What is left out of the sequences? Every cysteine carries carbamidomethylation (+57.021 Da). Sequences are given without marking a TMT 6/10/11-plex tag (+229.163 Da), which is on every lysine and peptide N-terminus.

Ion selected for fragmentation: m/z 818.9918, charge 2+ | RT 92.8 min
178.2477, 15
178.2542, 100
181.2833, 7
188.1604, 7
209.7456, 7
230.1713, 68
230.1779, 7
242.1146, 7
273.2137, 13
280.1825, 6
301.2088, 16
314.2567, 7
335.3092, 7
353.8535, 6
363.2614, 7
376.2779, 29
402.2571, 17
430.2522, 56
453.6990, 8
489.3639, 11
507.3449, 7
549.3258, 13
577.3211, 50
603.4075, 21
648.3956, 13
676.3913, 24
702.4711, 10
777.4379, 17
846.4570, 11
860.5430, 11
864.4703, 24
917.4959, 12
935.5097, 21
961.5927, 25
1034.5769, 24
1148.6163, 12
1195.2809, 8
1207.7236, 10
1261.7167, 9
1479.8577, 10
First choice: AEFVTSAVNIK 0.99
Molecular formula: C69[13C]8H127N15[15N]2O21
Theoretical neutral mass: 1635.9602 Da
Mass error: +5.4 ppm
Intensity explained: 71%
Backbone bonds with an ion: 10 of 10
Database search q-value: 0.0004
Protein match: Probable GTP-binding protein EngB (engB, B8FVH0)
Protein positions: 7-17
Measured neutral mass: 1635.969 Da
Order taken from the database: none
Ions assigned:
ion	m/z
intact tag	230.1713
b2	430.2522
b3	577.3211
y1	376.2779
y7	961.5927
b6	864.4703
b4	676.3913
b8	1034.5769
y3	603.4075
b7	935.5097
a2	402.2571
b5	777.4379
b1	301.2088
a4	648.3956
a1	273.2137
a3	549.3258
b7-H2O	917.4959
b9	1148.6163
y2	489.3639
y6	860.5430
b6-H2O	846.4570
y4	702.4711
y9	1207.7236
b10	1261.7167

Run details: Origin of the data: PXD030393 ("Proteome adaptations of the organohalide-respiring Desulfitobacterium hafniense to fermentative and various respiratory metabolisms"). Organism of origin: Desulfitobacterium hafniense DCB-2. The protease here was trypsin. Instrument: Orbitrap Fusion Lumos (fragmentation by HCD).